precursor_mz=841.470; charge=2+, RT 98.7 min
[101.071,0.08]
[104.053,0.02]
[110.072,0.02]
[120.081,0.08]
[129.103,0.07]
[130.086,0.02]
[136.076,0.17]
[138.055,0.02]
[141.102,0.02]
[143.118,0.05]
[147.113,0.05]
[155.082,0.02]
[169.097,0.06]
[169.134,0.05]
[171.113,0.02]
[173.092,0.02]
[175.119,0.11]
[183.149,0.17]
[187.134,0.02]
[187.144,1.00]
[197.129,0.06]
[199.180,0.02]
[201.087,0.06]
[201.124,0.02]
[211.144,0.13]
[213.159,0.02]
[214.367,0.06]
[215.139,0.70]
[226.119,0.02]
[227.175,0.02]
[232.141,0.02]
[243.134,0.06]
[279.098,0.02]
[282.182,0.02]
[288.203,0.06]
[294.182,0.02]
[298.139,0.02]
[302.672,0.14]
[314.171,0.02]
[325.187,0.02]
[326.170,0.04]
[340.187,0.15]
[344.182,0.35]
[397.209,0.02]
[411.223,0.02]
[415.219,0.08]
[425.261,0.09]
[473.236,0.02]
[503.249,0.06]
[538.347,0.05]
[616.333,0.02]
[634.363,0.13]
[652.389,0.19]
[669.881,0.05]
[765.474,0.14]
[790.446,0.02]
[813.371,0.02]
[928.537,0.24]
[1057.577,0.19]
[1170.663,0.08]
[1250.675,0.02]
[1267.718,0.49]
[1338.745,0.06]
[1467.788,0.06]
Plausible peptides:
1. TLEAPLEYINLHIR (prob. 0.99)
Mods: none; Theoretical neutral mass: 1680.9199 Da; Explained intensity: 84%; Backbone bonds with an ion: 12 of 13; Measured neutral mass: 1680.925 Da
Assigned peaks: y1 175.12 | y2 288.20 | y3 425.26 | y4 538.35 | y5 652.39 | y6 765.47 | y7 928.54 | y8 1057.58 | y9 1170.66 | y10 1267.72 | y10^2 634.36 | y11 1338.75 | y11^2 669.88 | y12 1467.79 | b2 215.14 | b3 344.18 | b4 415.22 | b2-18 197.13 | b3-18 326.17 | b4-18 397.21 | a2 187.14 | internal-AP-28 141.10 | internal-AP 169.10 | internal-EA-28 173.09 | internal-PL-28 183.15 | internal-EA 201.09 | internal-PL 211.14 | internal-LE 243.13 | internal-APL 282.18 | internal-EAP 298.14 | internal-LEA 314.17 | internal-PLE 340.19 | internal-LEAP 411.22 | internal-PLEY 503.25 | internal-PLEYI 616.33 | immonium H 110.07 | immonium Y 136.08

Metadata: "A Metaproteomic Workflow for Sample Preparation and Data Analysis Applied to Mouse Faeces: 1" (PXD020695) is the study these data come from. The sample: organism: mouse gut metagenome; material: faeces. Proteolytic enzyme: trypsin. The mass spectrometer used was Q Exactive HF, with HCD as the fragmentation method.